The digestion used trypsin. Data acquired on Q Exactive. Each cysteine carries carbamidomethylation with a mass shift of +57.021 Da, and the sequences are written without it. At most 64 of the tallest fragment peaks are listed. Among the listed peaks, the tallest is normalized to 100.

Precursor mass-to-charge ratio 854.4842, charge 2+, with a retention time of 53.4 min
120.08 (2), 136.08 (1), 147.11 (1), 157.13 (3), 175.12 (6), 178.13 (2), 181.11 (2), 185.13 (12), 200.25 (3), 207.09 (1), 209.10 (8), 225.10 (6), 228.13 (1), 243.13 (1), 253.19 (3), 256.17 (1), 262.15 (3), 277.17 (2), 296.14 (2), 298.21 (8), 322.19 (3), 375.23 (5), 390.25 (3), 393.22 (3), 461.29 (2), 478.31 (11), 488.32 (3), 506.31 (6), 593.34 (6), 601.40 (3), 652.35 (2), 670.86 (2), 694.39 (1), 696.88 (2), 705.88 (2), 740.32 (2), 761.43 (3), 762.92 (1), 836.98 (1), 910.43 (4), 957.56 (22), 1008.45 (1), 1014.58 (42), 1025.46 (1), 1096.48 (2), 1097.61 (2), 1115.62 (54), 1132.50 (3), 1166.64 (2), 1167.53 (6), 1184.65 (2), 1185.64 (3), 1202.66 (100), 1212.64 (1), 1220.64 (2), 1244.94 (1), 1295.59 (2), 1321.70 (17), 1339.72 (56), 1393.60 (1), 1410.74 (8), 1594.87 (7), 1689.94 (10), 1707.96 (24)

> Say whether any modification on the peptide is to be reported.
Nope.

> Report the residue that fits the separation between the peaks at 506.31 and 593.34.
For a gap of 87.03, the match is serine (S), with residue mass 87.03.

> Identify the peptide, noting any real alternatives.
- IALAHSTGPVCLILSR [confident]

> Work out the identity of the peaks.
1202.66: y(11); 1339.72: y(12); 1115.62: y(10); 1014.58: y(9); 1707.96: precursor; 957.56: y(8); 1321.70: y(12)-H2O; 185.13: b(2); 478.31: a(5); 1410.74: y(13); 209.10: int(AH); 298.21: b(3); 1594.87: y(15); 593.34: b(6); 175.12: y(1); 225.10: int(HS); 506.31: b(5); 375.23: y(3); 393.22: int(ALAH); 262.15: y(2); 761.43: y(6); 488.32: y(4); 157.13: a(2); 322.19: int(LAH); 601.40: y(5); 705.88: y(13)++; 181.11: int(AH-CO); 1220.64: b(12); 696.88: y(13)-H2O++; 296.14: int(AHS); 1184.65: y(11)-H2O; 1097.61: y(10)-H2O; 207.09: int(HS-H2O); 694.39: b(7); 256.17: int(ALA)

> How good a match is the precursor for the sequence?
The computed m/z is 854.4824; the error is therefore +2.2 ppm.

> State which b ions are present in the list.
b2, b3, b5, b6, b7 and b12.

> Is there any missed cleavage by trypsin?
There are none.

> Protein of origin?
Transketolase (tkt, A0A0B7GWP7, Treponema phagedenis), residues 506 to 521.